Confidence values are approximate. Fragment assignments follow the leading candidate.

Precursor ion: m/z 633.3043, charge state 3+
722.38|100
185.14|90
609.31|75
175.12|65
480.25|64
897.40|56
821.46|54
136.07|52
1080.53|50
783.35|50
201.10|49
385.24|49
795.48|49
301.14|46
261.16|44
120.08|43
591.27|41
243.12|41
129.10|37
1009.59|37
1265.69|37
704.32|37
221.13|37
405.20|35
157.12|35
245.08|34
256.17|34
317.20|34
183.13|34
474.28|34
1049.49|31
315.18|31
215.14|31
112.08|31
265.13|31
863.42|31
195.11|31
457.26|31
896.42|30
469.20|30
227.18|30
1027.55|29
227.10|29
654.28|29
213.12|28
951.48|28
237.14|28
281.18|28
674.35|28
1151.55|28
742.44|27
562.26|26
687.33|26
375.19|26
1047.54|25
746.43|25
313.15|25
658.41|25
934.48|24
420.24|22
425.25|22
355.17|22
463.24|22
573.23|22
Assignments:
- y1 +R, 175.12
- y3 +AA, 317.20
- y4 +Y, 480.25
- y5 +E, 609.31
- y6 +L, 722.38
- y7 +V, 821.46
- b2 +IT, 215.14
- b7, 704.32
- y4-NH3, 463.24
- Imm-Y, 136.07
First choice: ITGSTDEMNQVLEYAAR
P(correct): 0.99
Precursor error: +1.2 ppm; Share of listed intensity explained: 22%; Bonds covered: 8 of 16; Protein: Succinate dehydrogenase/fumarate reductase, flavoprotein subunits (Cgl0371, Q8NTD6); Location: 531-547; Organism: Corynebacterium glutamicum; Precursor neutral mass: 1896.891 Da; Order taken from the database: I1-T2, G3-E7, M8-Q10

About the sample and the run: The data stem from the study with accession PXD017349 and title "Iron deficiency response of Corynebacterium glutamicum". Sample species: Corynebacterium glutamicum ATCC 13032. Recorded for this sample: strain: ATCC 13032; genotype: wild type; material: cells; medium: glucose minimal medium; time: late exponential phase; treatment: regular iron; dose: 36 µM iron. Proteolysis: trypsin. These spectra were measured on TripleTOF 6600.